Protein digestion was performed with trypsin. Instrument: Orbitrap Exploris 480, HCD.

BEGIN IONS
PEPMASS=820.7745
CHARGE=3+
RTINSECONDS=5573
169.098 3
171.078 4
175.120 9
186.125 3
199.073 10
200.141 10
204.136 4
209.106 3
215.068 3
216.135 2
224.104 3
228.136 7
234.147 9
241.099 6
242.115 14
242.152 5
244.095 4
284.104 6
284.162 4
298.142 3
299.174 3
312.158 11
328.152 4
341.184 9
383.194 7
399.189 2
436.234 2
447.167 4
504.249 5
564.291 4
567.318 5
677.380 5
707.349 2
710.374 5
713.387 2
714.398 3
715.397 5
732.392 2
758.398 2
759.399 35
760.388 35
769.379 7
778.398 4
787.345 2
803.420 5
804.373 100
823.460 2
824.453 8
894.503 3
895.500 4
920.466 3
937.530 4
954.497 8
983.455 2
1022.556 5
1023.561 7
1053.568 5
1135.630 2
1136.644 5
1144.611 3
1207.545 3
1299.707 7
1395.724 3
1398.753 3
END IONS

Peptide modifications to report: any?
Yes, list carbamidomethylation on K15.

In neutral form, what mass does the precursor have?
It is 2459.302 Da, since (m/z − 1.00728) × 3 gives that value.

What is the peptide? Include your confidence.
NIAHGALFLQDNLVK[Carbamidomethyl]SDYGLSK
Assignment confidence: 0.90
Other candidates: none in contention

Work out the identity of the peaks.
y2 234.147, y5 567.318, y5^2+ 284.162, y7 769.379, y8 954.497, y9 1053.568, y12 1395.724, b2 228.136, b3 299.174, b4 436.234, b6 564.291, b7 677.380, b8 824.453, b9 937.530, y2-18 216.135, a2 200.141

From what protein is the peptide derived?
Apolipophorins (A0A8R2AHC4), residues 2361 to 2382 (shared; other genes: 2).

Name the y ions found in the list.
y2, y5, y7, y8, y9 and y12.

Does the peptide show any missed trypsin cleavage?
None were missed.

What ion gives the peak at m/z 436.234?
Assignment for m/z 436.234: b4, i.e. the first 4 residues (NIAH), charge 1+.